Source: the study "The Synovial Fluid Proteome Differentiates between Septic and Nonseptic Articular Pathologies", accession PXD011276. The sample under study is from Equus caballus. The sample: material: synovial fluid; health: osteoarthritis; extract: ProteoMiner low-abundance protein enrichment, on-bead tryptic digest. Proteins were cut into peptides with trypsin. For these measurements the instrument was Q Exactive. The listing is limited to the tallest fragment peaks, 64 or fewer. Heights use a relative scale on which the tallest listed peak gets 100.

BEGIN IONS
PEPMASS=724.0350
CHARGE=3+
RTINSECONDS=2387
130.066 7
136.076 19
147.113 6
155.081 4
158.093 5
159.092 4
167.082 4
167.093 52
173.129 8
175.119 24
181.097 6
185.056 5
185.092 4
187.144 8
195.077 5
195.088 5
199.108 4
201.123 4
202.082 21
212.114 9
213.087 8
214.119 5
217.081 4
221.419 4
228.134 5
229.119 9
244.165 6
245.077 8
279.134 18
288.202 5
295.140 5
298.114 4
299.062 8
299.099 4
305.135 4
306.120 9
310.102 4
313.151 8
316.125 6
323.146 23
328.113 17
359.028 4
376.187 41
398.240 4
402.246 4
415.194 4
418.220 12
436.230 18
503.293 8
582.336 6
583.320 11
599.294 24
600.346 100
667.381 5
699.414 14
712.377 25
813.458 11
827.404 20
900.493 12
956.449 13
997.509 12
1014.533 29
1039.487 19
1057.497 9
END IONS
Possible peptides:
1. (+57.02)-HQLYIDETVNSNVPTNIR - more likely than not
2. H(+57.02)QLYIDETVNSNVPTNIR - less likely
Same sequence; the site is what is uncertain.
Protein: Fibrinogen beta chain (FGB, F6PH38) | Residues: 183-200 | Organism: Equus caballus
Matched peaks (top candidate): 175.119 (y1), 288.202 (y2), 402.246 (y3), 503.293 (y4), 600.346 (y5), 699.414 (y6), 813.458 (y7), 900.493 (y8), 1014.533 (y9), 195.088 (b1), 323.146 (b2), 436.230 (b3), 599.294 (b4), 712.377 (b5), 827.404 (b6), 956.449 (b7), 1057.497 (b8), 158.093 (y1-NH3), 582.336 (y5-H2O), 583.320 (y5-NH3), 997.509 (y9-NH3), 305.135 (b2-H2O), 306.120 (b2-NH3), 418.220 (b3-H2O), 1039.487 (b8-H2O), 167.093 (a1), 173.129 (TV-CO internal), 181.097 (PT-H2O internal), 199.108 (PT internal), 201.123 (TV internal), 202.082 (NS internal), 214.119 (VN internal), 217.081 (DE-CO internal), 228.134 (NI internal), 229.119 (ID internal), 245.077 (DE internal), 295.140 (PTN-H2O internal), 298.114 (NSN-H2O internal), 313.151 (PTN internal), 316.125 (NSN internal), 415.194 (VNSN internal), 136.076 (immonium Y)